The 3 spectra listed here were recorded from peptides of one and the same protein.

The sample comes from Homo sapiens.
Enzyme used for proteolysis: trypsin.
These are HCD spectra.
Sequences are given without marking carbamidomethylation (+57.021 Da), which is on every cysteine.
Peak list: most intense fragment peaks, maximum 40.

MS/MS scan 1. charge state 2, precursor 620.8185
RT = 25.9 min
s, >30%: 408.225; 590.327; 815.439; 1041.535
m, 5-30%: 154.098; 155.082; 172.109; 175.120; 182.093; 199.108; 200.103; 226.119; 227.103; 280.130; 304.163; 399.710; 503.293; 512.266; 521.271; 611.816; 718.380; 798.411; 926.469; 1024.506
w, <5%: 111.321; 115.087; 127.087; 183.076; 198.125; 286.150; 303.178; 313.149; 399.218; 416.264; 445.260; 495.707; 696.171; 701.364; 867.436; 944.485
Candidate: QAPQ[Deamidated]PQSSLQR
Confidence: 99%
Fragment matches: 172.109 [a(2)] | 175.120 [y(1)] | 182.093 [b(2)-18] | 183.076 [b(2)-17] | 198.125 [PQ-28 internal] | 199.108 [PQ[Deamidated]-28 internal] | 200.103 [b(2)] | 226.119 [PQ internal] | 227.103 [PQ[Deamidated] internal] | 280.130 [b(3)-17] | 286.150 [y(2)-17] | 303.178 [y(2)] | 313.149 [PQS internal] | 399.218 [y(7)-18^2] | 399.710 [y(7)-17^2] | 408.225 [y(7)^2] | 416.264 [y(3)] | 503.293 [y(4)] | 512.266 [y(9)-18^2] | 521.271 [y(9)^2] | 590.327 [y(5)] | 611.816 [precursor-18^2] | 701.364 [y(6)-17] | 718.380 [y(6)] | 798.411 [y(7)-17] | 815.439 [y(7)] | 926.469 [y(8)-18] | 944.485 [y(8)] | 1024.506 [y(9)-17] | 1041.535 [y(9)]

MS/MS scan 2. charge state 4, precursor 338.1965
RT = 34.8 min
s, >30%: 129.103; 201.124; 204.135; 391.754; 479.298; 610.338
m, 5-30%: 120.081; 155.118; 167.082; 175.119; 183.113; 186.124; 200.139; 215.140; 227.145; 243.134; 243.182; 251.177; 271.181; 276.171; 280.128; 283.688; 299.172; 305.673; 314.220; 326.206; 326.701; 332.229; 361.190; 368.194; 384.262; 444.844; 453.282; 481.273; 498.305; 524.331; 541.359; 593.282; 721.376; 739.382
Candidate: LKAANLEMFKGK
Confidence: 99%
Fragment matches: 120.081 [immonium F] | 129.103 [y(1)-18] | 186.124 [y(2)-18] | 204.135 [y(2)] | 299.172 [ANL internal] | 305.673 [y(5)^2] | 314.220 [y(3)-18] | 332.229 [y(3)] | 361.190 [y(6)-18^2] | 384.262 [b(4)] | 479.298 [y(4)] | 481.273 [b(5)-17] | 498.305 [b(5)] | 610.338 [y(5)] | 721.376 [y(6)-18] | 739.382 [y(6)]

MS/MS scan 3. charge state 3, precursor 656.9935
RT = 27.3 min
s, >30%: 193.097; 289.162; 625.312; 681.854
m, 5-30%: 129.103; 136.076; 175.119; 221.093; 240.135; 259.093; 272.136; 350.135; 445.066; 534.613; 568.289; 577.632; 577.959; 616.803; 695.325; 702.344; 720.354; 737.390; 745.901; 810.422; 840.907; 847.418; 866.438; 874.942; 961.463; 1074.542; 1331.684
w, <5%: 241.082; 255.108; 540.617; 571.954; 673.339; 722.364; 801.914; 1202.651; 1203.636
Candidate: GYEEKLNGNLRPHGDNR
Confidence: 99%
Fragment matches: 136.076 [immonium Y] | 175.119 [y(1)] | 193.097 [a(2)] | 221.093 [b(2)] | 241.082 [EE-18 internal] | 259.093 [EE internal] | 272.136 [y(2)-17] | 289.162 [y(2)] | 350.135 [b(3)] | 540.617 [y(14)^3] | 568.289 [y(10)^2] | 616.803 [y(11)-17^2] | 625.312 [y(11)^2] | 673.339 [y(12)-17^2] | 681.854 [y(12)^2] | 695.325 [y(6)] | 702.344 [b(6)-18] | 720.354 [b(6)] | 737.390 [y(13)-17^2] | 745.901 [y(13)^2] | 801.914 [y(14)-17^2] | 810.422 [y(14)^2] | 840.907 [b(15)^2] | 866.438 [y(15)-17^2] | 874.942 [y(15)^2]

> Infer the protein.
Transcriptional repressor p66-beta (GATAD2B, Q8WXI9).

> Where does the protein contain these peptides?
GYEEKLNGNLRPHGDNR (74-90), LKAANLEMFKGK (146-157), QAPQPQSSLQR (510-520).

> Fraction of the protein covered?
A total of 40 of 593 residues (7%).